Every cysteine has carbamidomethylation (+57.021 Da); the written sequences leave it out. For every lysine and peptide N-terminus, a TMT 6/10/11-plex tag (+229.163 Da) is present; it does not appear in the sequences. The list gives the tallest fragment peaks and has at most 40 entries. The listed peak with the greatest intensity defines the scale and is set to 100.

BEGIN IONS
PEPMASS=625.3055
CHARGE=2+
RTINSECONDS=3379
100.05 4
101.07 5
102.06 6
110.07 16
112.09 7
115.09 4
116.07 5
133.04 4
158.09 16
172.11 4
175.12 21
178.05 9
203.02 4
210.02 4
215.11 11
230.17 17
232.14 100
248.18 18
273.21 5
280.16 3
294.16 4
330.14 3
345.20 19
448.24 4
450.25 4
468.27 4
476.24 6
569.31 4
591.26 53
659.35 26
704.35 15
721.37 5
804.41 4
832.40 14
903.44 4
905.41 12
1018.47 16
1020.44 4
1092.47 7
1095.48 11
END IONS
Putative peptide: DMDLQADGR (confident)
Theoretical neutral mass: 1248.5971 Da
Error: -0.6 ppm
Share of listed intensity explained: 73%
Cleavages seen: 8 of 8
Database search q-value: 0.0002
Neutral mass: 1248.596 Da
Order taken from the database: none
Annotated peaks: 101.07 [immonium Q] | 112.09 [immonium R-NH3] | 158.09 [y(1)-NH3] | 175.12 [y(1)] | 215.11 [y(2)-NH3] | 230.17 [cleaved tag] | 232.14 [y(2)] | 330.14 [y(3)-NH3] | 345.20 [b(1)] | 448.24 [a(2)] | 476.24 [b(2)] | 591.26 [b(3)] | 659.35 [y(6)] | 704.35 [b(4)] | 804.41 [a(5)] | 832.40 [b(5)] | 903.44 [b(6)] | 905.41 [y(8)] | 1018.47 [b(7)]

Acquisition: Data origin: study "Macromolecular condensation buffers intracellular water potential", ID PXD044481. This sample is of Mus musculus origin. Sample details: material: primary lung fibroblasts; tmt channels: control, hypoosmotic, hyperosmotic, low temperature, high temperature (duplicates) mixed in one run. Cleavage enzyme: trypsin. Mass spectrometer Q Exactive, fragmentation HCD.